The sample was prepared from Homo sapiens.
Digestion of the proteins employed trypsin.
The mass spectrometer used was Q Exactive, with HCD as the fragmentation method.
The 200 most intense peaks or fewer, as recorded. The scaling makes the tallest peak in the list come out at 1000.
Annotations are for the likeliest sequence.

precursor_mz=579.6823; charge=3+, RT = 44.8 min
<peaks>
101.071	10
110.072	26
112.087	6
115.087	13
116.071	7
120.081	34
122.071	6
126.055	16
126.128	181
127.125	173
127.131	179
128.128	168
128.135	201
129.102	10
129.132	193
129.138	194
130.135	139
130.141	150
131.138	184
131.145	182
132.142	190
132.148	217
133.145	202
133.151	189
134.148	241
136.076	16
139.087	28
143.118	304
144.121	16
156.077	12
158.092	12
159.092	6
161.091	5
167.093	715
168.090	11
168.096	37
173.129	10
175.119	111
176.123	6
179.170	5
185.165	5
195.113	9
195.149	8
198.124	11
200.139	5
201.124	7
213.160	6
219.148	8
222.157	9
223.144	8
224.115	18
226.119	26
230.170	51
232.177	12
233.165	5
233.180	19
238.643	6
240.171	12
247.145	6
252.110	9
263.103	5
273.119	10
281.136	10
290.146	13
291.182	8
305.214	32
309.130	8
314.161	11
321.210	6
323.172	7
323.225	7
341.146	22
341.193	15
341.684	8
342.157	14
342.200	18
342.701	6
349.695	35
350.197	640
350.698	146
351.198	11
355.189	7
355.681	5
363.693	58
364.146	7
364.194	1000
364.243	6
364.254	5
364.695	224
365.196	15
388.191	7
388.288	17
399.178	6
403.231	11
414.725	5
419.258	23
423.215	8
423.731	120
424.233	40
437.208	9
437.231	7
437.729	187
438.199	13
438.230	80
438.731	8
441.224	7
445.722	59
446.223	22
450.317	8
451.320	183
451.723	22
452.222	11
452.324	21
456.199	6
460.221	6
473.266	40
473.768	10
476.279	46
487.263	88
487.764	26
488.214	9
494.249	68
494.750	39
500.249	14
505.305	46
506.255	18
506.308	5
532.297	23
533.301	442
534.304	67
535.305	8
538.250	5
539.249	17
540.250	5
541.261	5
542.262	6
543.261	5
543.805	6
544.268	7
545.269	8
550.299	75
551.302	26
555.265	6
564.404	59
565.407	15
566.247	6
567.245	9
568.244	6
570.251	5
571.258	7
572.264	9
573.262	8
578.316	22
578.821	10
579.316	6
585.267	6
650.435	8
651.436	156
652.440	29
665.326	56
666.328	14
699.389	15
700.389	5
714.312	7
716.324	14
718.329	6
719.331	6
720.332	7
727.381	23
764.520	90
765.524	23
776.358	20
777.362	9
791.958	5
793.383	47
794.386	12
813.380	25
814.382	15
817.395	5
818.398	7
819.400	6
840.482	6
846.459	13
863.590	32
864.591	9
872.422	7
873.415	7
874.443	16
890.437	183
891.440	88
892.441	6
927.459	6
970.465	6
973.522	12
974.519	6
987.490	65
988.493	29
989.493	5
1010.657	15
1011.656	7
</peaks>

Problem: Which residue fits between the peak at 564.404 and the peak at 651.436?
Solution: That is a gap of 87.032, so it matches serine (S) (residue mass 87.032).

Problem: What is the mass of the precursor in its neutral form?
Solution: 1736.025 Da, calculated as (m/z − 1.00728) × 3.

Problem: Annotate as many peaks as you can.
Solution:
y1 +K[TMTpro]	451.320
y2 +I	564.404
y3 +S	651.436
y4 +I	764.520
y5 +V	863.590
y6 +F	1010.657
b1 +[TMTpro]-N	419.258
b2 +G	476.279
b3 +G	533.301
b4 +H[Carbamidomethyl]	727.381
b4 2+	364.194
b5 +F	874.443
b5 2+	437.729
b6 +V	973.522
b6 2+	487.263
b7 2+ +I	543.805
b4-H2O 2+	355.189
b4-NH3 2+	355.681
a3	505.305
a4	699.389
a5	846.459
int(IS-CO)	173.129
int(VI-CO)	185.165
int(IS)	201.124
int(VI)	213.160
int(FV-CO)	219.148
int(GH[Carbamidomethyl]-CO)	224.115
int(FV)	247.145
int(GH[Carbamidomethyl])	252.110
int(GGH[Carbamidomethyl])	309.130
int(H[Carbamidomethyl]F-CO)	314.161
int(H[Carbamidomethyl]F)	342.157
int(GH[Carbamidomethyl]F)	399.178
int(H[Carbamidomethyl]FV)	441.224
int(GGH[Carbamidomethyl]F)	456.199
Imm-H	110.072
Imm-F	120.081
cleaved tag	305.214
tag reporter	126.128
tag reporter	127.125
tag reporter	127.131
tag reporter	128.128
tag reporter	128.135
tag reporter	129.132
tag reporter	129.138
tag reporter	130.135
tag reporter	130.141
tag reporter	131.138
tag reporter	131.145
tag reporter	132.142
tag reporter	132.148
tag reporter	133.145
tag reporter	133.151
tag reporter	134.148
b4 2+ isotope	364.695
b4 2+ 2nd isotope	365.196
b5 2+ isotope	438.230
b5 2+ 2nd isotope	438.731
y1 isotope	452.324
b6 2+ isotope	487.764
a3 isotope	506.308
b3 isotope	534.304
b3 2nd isotope	535.305
y2 isotope	565.407
y3 isotope	652.440
a4 isotope	700.389
y4 isotope	765.524
y5 isotope	864.591
b6 isotope	974.519
y6 isotope	1011.656

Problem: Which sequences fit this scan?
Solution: [TMTpro]-NGGH[Carbamidomethyl]FVISIK[TMTpro]
Estimated probability: 90%

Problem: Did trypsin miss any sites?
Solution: It has none.

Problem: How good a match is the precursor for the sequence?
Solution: The m/z calculates to 579.6816, so the error is +1.2 ppm.

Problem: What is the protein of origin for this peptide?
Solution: rRNA 2'-O-methyltransferase fibrillarin (FBL, P22087), residues 256 to 265.